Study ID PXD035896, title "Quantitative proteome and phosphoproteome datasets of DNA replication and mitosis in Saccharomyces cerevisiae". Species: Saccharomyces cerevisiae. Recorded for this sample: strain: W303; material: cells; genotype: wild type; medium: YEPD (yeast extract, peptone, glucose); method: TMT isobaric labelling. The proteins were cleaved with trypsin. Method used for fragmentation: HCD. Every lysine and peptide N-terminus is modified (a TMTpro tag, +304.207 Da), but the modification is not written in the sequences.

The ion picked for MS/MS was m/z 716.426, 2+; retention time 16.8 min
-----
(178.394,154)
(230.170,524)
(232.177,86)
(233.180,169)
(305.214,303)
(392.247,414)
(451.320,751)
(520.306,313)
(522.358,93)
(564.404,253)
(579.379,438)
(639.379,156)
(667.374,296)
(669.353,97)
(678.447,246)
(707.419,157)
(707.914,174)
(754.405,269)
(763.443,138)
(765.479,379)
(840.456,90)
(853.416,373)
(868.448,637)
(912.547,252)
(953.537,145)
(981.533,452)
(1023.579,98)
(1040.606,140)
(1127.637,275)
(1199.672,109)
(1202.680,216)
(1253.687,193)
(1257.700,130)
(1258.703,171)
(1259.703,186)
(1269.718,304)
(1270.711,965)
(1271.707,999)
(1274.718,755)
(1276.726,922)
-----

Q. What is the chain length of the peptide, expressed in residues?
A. The peptide is 7 residues long.

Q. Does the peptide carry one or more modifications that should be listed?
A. No, there is none to report.

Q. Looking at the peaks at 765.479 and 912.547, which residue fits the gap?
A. Measured gap 147.068 versus residue mass 147.068: a match to phenylalanine (F).

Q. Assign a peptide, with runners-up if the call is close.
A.
1. SQFSNLK - 0.99

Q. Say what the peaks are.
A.
- 305.214: tag ion
- 392.247: b1
- 451.320: y1
- 520.306: b2
- 564.404: y2
- 639.379: a3
- 667.374: b3
- 678.447: y3
- 707.419: p-H2O^2+
- 707.914: p-NH3^2+
- 754.405: b4
- 765.479: y4
- 840.456: a5
- 868.448: b5
- 912.547: y5
- 953.537: a6
- 981.533: b6
- 1023.579: y6-NH3
- 1040.606: y6

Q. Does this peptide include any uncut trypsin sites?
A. None.

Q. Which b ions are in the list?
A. b1, b2, b3, b4, b5 and b6.

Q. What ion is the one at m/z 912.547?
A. m/z 912.547 corresponds to y5, i.e. the last 5 residues (FSNLK), charge 1+.